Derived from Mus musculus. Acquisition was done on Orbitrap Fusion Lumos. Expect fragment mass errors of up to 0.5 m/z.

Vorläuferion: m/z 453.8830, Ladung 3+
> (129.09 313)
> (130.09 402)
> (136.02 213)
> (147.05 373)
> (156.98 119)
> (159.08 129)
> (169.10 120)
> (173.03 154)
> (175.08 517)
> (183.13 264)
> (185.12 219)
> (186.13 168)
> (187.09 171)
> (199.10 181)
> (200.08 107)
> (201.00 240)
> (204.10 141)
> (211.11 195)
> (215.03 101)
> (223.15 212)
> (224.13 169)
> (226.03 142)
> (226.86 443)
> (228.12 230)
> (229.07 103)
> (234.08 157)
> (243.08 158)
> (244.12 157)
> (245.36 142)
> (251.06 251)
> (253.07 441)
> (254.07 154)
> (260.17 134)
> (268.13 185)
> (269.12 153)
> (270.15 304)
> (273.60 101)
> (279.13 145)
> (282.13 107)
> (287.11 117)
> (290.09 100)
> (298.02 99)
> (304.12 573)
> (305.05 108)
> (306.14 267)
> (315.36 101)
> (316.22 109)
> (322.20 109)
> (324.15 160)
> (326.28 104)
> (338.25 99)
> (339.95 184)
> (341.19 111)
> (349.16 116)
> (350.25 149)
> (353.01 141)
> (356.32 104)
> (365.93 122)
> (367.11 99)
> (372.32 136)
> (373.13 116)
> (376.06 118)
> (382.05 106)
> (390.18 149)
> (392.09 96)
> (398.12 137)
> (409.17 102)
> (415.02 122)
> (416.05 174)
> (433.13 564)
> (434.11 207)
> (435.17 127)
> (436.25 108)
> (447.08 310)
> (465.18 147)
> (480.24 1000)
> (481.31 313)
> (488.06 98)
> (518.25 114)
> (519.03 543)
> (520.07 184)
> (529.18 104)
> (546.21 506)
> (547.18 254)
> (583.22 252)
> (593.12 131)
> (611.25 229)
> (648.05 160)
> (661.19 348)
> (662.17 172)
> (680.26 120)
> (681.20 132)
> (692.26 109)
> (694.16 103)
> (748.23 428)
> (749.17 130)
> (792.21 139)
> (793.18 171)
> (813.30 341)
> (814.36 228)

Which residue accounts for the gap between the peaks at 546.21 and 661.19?
The gap comes to 114.98. The residue that fits is aspartate (D), residue mass 115.03.

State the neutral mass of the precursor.
Evaluating 3 × (m/z − 1.00728) gives 1358.627 Da.

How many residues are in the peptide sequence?
Length: 11 residues.

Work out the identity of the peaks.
[(175.08, "y1 +R"), (304.12, "y2 +E"), (546.21, "y4 +EL"), (661.19, "y5 +D"), (350.25, "b6²⁺"), (287.11, "y2-NH3"), (169.10, "b2-NH3"), (480.24, "b9-H3PO4²⁺"), (529.18, "y4-NH3 or b9²⁺"), (662.17, "y5 13C")]

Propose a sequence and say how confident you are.
KGKS(ph)FADELER (probable, 90%)

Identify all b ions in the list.
b6.

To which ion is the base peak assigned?
The ion observed at m/z 480.24 is b9-H3PO4²⁺. It represents the first 9 residues (KGKSFADEL), charge 2+ after loss of phosphoric acid.

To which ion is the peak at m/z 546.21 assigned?
Ion y4 is the peak at m/z 546.21: the last 4 residues (ELER), charge 1+.